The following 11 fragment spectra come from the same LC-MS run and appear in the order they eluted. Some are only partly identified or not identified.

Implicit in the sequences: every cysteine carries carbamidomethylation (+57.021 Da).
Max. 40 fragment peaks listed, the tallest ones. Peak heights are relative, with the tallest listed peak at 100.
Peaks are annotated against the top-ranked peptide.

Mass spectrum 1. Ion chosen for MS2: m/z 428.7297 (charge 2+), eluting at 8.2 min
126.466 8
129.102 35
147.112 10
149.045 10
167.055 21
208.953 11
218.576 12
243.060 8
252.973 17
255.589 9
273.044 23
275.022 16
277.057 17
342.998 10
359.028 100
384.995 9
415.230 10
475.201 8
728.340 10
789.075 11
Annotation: 147.112 = y1 +K, 415.230 = y4 +GPN, 129.102 = y1-H2O
ID: KPSEGPNK
Probability correct: 60%
Alternatives: none

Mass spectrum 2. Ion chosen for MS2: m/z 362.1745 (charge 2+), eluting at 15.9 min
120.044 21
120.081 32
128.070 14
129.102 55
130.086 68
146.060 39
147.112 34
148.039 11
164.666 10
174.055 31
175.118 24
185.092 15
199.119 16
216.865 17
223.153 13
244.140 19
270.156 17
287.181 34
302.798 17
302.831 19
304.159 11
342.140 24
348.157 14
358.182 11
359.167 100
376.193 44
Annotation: no assignments
ID: unidentified

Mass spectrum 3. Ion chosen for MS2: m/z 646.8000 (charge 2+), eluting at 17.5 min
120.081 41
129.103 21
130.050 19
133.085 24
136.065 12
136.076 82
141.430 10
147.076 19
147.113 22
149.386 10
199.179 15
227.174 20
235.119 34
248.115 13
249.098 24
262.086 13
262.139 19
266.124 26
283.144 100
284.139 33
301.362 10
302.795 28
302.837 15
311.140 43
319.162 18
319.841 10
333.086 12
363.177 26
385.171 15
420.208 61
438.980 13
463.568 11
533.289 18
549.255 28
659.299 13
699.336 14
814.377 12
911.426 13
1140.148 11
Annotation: no assignments
ID: unassigned

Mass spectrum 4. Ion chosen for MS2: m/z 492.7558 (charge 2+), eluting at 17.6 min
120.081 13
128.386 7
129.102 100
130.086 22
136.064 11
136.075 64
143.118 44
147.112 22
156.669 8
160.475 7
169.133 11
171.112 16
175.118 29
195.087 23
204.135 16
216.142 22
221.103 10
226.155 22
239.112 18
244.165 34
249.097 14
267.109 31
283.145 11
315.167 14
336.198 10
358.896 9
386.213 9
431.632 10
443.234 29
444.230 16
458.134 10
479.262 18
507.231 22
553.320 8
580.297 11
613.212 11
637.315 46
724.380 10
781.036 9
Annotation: no assignments
ID: no reliable match

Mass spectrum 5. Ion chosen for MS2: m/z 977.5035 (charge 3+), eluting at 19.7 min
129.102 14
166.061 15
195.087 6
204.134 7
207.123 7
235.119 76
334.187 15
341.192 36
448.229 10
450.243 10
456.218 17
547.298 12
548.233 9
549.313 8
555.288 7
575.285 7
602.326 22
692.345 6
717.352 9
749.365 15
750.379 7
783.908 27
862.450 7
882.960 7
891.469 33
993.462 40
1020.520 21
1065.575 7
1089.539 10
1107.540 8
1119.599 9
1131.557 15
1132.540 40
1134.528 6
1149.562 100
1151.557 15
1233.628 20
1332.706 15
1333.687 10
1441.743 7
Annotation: no assignments
ID: none found

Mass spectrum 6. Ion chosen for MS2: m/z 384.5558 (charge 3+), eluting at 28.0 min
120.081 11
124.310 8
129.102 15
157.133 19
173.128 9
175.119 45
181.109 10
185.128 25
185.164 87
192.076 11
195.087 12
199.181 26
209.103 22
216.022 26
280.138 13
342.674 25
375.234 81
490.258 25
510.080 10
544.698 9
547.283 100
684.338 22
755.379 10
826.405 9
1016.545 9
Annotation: 175.119 = y1 +R, 375.234 = y3 +LS, 209.103 = b2 +HA, 181.109 = a2
ID: HAKLTPELSR
Probability correct: 40%
Alternatives: none

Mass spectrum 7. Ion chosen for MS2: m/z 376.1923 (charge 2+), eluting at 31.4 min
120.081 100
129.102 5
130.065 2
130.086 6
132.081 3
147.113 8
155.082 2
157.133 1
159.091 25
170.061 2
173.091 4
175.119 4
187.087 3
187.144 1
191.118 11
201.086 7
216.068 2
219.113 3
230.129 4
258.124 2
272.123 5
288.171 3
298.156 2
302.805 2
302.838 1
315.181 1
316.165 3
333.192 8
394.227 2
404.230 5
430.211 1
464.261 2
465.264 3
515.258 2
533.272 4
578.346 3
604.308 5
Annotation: no assignments
ID: no peptide assigned

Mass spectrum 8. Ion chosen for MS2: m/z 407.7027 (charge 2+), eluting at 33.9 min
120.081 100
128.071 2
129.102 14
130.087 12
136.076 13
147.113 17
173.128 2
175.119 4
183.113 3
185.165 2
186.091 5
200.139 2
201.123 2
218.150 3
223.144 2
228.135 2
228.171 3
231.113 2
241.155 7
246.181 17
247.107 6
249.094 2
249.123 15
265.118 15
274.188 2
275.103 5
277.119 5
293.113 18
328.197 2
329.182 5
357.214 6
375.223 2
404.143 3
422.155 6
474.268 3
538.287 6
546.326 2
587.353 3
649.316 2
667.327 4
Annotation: no assignments
ID: unidentified

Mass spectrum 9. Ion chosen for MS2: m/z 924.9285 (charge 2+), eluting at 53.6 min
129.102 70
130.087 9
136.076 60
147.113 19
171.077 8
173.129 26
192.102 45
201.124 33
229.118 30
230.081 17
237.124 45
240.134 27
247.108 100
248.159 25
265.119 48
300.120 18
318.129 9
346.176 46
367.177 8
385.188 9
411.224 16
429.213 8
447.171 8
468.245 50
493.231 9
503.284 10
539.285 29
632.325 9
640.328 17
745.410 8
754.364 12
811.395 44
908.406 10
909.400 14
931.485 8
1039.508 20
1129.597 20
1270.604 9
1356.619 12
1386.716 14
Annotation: no assignments
ID: no peptide assigned

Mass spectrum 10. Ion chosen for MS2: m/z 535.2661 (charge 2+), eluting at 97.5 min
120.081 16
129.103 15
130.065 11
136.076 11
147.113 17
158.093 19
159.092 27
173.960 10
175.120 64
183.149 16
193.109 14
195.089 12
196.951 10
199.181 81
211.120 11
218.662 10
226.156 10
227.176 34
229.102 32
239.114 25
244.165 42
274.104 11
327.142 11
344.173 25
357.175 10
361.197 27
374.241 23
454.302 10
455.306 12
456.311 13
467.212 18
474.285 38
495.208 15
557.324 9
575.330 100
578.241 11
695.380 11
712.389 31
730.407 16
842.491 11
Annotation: no assignments
ID: unknown

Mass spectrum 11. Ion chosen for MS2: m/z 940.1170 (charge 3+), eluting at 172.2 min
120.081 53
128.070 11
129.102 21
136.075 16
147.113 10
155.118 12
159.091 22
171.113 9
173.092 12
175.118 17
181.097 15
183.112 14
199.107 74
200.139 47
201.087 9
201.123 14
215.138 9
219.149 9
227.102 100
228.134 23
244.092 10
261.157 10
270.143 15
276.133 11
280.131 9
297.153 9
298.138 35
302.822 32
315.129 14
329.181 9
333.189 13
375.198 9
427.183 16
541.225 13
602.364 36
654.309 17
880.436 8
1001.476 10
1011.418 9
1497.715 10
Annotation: no assignments
ID: unassigned

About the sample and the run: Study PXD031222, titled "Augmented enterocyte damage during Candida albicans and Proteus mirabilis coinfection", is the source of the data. Species listed for the study: Candida albicans and Proteus mirabilis HI4320. Experimental condition: strain: HI4320; medium: KBM cell culture medium; treatment: none (unconditioned medium); time: 5 h. The proteins had been digested by trypsin. Which instrument? Q Exactive HF.